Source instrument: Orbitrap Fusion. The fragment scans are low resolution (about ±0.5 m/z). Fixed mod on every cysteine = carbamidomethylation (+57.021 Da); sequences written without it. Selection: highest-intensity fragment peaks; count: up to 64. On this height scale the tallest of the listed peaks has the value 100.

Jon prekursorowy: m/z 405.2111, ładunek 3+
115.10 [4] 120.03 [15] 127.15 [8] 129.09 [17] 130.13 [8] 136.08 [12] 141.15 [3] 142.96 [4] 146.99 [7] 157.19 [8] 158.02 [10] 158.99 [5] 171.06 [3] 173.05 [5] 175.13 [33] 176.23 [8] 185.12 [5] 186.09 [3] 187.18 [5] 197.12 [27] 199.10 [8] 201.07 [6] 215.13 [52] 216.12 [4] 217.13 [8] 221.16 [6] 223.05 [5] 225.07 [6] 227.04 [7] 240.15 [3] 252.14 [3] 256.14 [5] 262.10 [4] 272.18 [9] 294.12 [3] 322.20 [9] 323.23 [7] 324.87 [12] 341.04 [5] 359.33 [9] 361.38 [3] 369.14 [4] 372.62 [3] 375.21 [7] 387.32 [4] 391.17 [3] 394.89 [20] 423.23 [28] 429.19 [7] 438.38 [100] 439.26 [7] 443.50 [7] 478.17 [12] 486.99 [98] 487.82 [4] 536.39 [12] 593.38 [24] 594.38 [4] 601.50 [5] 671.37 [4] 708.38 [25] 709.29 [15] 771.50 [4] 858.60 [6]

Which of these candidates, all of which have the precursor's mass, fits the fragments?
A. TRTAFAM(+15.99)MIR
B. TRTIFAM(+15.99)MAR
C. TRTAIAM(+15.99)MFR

Which one? C, TRTAIAM(+15.99)MFR.

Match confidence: strong, 90%
Other candidates: TRTAIAMM(+15.99)FR [very weak, 5%]
Peak labels for the first candidate:
imm(F): 120.03
y(1)-H2O: 157.19
y(1)-NH3: 158.02
y(1): 175.13
b(2)-H2O: 240.15
b(5) 2+: 272.18
y(2): 322.20
b(3): 359.33
y(5): 671.37